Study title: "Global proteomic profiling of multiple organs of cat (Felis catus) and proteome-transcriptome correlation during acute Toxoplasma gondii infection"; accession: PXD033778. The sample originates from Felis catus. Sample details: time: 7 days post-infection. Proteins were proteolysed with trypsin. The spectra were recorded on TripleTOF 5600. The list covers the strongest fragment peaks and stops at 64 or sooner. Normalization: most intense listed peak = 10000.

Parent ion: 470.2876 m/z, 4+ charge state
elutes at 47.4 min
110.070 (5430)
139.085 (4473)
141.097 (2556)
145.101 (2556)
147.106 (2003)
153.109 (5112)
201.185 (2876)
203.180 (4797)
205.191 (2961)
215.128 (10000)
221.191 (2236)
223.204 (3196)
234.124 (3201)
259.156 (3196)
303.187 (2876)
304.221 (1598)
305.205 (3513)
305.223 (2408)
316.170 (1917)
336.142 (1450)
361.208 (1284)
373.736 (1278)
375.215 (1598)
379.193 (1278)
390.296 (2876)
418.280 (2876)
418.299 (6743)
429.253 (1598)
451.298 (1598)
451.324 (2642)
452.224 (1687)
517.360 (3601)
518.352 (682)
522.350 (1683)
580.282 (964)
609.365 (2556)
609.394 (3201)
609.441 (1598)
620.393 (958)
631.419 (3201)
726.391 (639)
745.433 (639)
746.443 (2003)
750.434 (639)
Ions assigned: 451.324: y1+; 522.350: y2+; 609.394: y3+; 305.205: y3++; 746.443: y4+; 373.736: y4++; 418.299: b1+; 517.360: b2+; 631.419: b3+; 429.253: y5-NH3++; 390.296: a1+; 110.070: immonium H
Best hit: (itraq8)-IVNFLLQHSAK(itraq8)
Match probability: 99%
Modifications: an iTRAQ 8-plex tag on the N-terminus and an iTRAQ 8-plex tag on K11; Calculated mass: 1877.1348 Da; Matched intensity: 33%; Bond coverage: 7 of 10; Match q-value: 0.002; Source protein: Ankyrin 3 (ANK3, A0ABI7YPN3); Location: 745-755; Organism: Felis catus; Neutral mass: 1877.121 Da